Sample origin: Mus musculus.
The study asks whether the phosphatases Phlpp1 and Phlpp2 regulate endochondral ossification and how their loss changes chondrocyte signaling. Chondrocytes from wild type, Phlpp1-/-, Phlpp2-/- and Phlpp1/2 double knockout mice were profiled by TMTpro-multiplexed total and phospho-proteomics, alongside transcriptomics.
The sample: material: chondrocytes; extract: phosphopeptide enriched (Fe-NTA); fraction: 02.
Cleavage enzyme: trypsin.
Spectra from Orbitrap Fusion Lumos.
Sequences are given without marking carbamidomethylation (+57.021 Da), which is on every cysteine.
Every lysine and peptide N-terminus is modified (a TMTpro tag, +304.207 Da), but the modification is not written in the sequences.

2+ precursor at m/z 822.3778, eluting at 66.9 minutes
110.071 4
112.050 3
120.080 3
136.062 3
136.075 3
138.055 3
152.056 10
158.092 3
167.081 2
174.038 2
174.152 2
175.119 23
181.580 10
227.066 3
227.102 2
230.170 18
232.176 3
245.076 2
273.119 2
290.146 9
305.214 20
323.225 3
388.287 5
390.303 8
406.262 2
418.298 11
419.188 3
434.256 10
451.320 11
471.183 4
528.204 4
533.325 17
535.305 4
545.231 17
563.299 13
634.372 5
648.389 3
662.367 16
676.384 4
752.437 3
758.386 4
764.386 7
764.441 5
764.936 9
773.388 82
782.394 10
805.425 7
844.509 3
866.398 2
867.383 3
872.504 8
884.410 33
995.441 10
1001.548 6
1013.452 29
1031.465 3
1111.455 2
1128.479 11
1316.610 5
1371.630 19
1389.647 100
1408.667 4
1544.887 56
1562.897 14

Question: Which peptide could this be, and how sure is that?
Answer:
1. IDEPLEGS[Phospho]EDR (prob. 99%)

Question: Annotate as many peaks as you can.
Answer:
m/z 158.092: y1-NH3
m/z 175.119: y1
m/z 227.066: DE-H2O internal
m/z 227.102: EP internal
m/z 245.076: DE internal
m/z 273.119: y2-NH3
m/z 290.146: y2
m/z 305.214: cleaved tag
m/z 390.303: a1
m/z 418.298: b1
m/z 419.188: y3
m/z 533.325: b2
m/z 545.231: y5-H3PO4
m/z 634.372: a3
m/z 662.367: b3
m/z 773.388: p-H3PO4²⁺
m/z 844.509: a5
m/z 872.504: b5
m/z 884.410: y8-H3PO4
m/z 1001.548: b6
m/z 1013.452: y9-H3PO4
m/z 1128.479: y10-H3PO4

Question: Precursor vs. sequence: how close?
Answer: The theoretical m/z is 822.3779, which gives an error of -0.1 ppm.